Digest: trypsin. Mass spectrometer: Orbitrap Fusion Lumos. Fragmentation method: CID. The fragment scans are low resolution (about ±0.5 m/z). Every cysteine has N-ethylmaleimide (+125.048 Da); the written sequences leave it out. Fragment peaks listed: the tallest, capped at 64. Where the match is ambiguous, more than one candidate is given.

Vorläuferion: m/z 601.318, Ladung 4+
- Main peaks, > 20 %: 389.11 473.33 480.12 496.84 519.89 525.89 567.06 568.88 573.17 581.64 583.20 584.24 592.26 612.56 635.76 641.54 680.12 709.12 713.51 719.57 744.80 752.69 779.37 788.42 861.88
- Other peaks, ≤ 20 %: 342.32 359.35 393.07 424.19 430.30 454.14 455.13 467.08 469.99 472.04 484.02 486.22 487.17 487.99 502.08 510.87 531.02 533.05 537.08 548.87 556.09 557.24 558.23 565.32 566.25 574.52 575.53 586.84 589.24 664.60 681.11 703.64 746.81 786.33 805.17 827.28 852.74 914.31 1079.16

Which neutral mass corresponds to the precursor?
Neutral mass: 2401.243 Da; formula: (m/z − 1.00728) × 4.

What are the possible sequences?
RPGGHLVSVLNSAEASFLSSM[+15.9949]VK - 99%

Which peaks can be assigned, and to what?
b16-H2O++ = 779.37, y6 = 680.12, y5 = 567.06, b17++ = 861.88, b22+++ = 752.69, b19+++ = 641.54, y4 = 480.12, b16++ = 788.42, b14++ = 709.12, b16+++ = 525.89, b14+++ = 473.33, b15++ = 744.80, b17-H2O++ = 852.74, y7 = 827.28, y3 = 393.07, b21++ = 1079.16, y6 iso1 = 681.11, y8 = 914.31, b8-H2O = 786.33, b5-NH3 = 487.99, b5-H2O = 487.17

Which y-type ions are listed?
y3, y4, y5, y6, y7 and y8.